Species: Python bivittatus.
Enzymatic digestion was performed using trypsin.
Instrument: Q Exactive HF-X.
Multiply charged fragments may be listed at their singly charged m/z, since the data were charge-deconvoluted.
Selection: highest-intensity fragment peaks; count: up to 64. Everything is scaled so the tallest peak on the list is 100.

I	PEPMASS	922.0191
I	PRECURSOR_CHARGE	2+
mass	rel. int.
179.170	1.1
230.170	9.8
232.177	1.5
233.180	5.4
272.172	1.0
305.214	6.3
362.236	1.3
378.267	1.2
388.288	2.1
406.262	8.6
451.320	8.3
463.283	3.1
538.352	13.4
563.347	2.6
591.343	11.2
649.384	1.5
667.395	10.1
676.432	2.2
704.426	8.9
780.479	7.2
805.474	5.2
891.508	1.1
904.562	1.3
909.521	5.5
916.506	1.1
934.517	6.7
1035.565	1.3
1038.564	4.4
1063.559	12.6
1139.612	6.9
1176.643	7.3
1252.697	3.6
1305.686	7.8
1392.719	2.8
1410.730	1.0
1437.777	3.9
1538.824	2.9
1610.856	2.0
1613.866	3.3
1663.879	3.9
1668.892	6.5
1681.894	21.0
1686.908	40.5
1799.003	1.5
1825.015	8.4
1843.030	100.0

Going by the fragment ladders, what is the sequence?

The precursor has m/z 922.0191 and charge 2+, which gives a neutral mass of 1842.024 Da.

With water plus a proton (19.018) as the starting point, the y ladder from the C-terminus reads:
y1 451.320: +432.302 = K(+304.21)
y2 538.352: +87.032 = S
y3 667.395: +129.043 = E
y4 780.479: +113.084 = L/I
y5 909.521: +129.042 = E
y6 1038.564: +129.043 = E
y7 1139.612: +101.048 = T
y8 1252.697: +113.085 = L/I
y10 1437.777: +185.080 = a gap that may be A + N, or G + Q (this step gives no order)
Going from the last y ion to the whole peptide (MH+): 405.25 = T with the terminal +304.21

Reading from the N-terminal end, the b series starts at a proton (1.007):
b1 406.262: +405.255 = T with the terminal +304.21
b2 463.283: +57.021 = G
b3 591.343: +128.060 = Q
b4 704.426: +113.083 = L/I
b5 805.474: +101.048 = T
b6 934.517: +129.043 = E
b7 1063.559: +129.042 = E
b8 1176.643: +113.084 = L/I
b9 1305.686: +129.043 = E
b10 1392.719: +87.033 = S
Mass difference, last b ion to MH+ minus H2O: 432.30 = K(+304.21)

The sequence assigned to this spectrum is (+304.21)-TGQLTEEIESK(+304.21), and its computed mass is 1842.023 Da. These steps cannot tell L from I.

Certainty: confident, 99%
Fragment annotation:
m/z 451.32: y_1
m/z 538.35: y_2
m/z 667.40: y_3
m/z 780.48: y_4
m/z 909.52: y_5
m/z 1038.56: y_6
m/z 1139.61: y_7
m/z 1252.70: y_8
m/z 1437.78: y_10
m/z 406.26: b_1
m/z 463.28: b_2
m/z 591.34: b_3
m/z 704.43: b_4
m/z 805.47: b_5
m/z 934.52: b_6
m/z 1063.56: b_7
m/z 1176.64: b_8
m/z 1305.69: b_9
m/z 1392.72: b_10
m/z 649.38: y_3-H2O
m/z 891.51: y_5-H2O
m/z 916.51: b_6-H2O
m/z 378.27: a_1
m/z 563.35: a_3
m/z 676.43: a_4
m/z 1035.57: a_7
m/z 1843.03: parent
m/z 305.21: whole tag